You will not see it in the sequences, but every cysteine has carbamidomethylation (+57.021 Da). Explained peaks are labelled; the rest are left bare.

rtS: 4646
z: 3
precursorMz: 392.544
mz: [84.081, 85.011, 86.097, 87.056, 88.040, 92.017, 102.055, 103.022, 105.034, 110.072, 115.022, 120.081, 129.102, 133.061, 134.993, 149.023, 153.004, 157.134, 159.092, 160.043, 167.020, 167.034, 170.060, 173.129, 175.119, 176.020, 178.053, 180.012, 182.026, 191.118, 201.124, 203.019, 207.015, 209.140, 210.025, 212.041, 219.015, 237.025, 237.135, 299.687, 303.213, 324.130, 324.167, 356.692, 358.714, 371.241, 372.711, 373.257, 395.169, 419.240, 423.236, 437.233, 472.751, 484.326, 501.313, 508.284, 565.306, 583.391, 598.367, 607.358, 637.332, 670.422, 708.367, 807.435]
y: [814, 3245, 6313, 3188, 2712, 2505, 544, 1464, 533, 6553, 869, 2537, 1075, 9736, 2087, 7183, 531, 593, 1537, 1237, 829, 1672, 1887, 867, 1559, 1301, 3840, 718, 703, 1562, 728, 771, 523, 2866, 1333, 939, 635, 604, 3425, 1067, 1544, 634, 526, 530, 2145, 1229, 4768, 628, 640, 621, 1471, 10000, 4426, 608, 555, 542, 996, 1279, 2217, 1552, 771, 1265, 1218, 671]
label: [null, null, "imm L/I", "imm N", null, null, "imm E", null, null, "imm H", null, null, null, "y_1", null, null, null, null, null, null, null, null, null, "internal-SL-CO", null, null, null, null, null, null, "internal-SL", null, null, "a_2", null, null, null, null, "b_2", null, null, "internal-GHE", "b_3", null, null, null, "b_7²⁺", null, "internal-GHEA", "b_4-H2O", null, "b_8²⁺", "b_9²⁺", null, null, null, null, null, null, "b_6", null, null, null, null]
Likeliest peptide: HVSLLGHEAVN
Estimated probability: 50%
Close rivals: HVSLIGHEAVN (50%)
Neutral mass: 1174.610 Da

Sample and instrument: Protein cleavage by trypsin. Instrument of acquisition: Q Exactive.